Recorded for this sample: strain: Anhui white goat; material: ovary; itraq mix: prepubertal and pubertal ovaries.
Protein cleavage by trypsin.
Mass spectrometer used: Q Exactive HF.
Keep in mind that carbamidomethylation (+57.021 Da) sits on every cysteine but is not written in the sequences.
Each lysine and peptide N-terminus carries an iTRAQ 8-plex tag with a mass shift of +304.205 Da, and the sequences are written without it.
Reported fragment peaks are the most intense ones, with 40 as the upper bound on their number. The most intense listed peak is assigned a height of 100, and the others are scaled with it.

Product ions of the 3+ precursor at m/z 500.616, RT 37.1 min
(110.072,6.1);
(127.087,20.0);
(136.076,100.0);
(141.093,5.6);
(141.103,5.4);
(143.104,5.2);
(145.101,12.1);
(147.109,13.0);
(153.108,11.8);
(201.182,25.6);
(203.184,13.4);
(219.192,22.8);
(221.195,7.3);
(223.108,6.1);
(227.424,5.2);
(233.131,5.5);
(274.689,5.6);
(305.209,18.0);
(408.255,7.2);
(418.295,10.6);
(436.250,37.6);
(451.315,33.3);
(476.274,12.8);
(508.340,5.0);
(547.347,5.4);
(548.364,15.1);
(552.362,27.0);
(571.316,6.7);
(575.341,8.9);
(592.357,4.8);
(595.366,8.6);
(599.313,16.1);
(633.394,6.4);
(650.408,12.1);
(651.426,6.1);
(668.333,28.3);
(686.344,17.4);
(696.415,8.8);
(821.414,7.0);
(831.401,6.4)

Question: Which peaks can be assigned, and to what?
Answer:
- y1+ +K, 451.315
- y2+ +T, 552.362
- y3+ +V, 651.426
- b1+ +M, 436.250
- b2+ +Y, 599.313
- b3+ +S, 686.344
- b3-H2O+, 668.333
- b4-H2O+, 831.401
- a1+, 408.255
- a2+, 571.316
- imm Y, 136.076
- whole tag, 305.209

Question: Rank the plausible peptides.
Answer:
  MYSYVTK - almost certain

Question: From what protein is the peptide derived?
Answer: S-formylglutathione hydrolase (ESD, A0A452FIG7), residues 120 to 126; number of other genes with the same peptide: 1.